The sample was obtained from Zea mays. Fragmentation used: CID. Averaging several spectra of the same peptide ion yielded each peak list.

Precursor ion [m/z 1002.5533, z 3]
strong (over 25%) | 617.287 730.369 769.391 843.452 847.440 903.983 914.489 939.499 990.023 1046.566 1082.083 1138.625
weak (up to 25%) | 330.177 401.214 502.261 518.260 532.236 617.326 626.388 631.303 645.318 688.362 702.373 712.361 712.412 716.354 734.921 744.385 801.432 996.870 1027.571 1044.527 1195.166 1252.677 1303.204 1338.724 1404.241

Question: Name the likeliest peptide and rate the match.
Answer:
  VVMATDLLALTALRPPGEIGADIAVGSAQR - 0.99

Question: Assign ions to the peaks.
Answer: 769.391 (y16^2), 1082.083 (y22^2), 990.023 (y20^2), 1046.566 (y21^2), 730.369 (b7), 939.499 (y19^2), 1138.625 (y23^2), 843.452 (b8), 914.489 (b9), 903.983 (y18^2), 847.440 (y17^2), 617.287 (b6), 734.921 (b14^2), 401.214 (b4), 1303.204 (y26^2), 1252.677 (y25^2), 1027.571 (b10), 330.177 (b3), 688.362 (y7), 1404.241 (y28^2), 702.373 (a7), 1044.527 (y11), 996.870 (precursor-NH3^3), 502.261 (b5), 1338.724 (y27^2), 617.326 (y6), 518.260 (y5), 712.361 (b7-H2O)

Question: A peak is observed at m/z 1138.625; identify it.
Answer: The peak at m/z 1138.625 is the ion y23^2, which here means the last 23 residues (LALTALRPPGEIGADIAVGSAQR), charge 2+.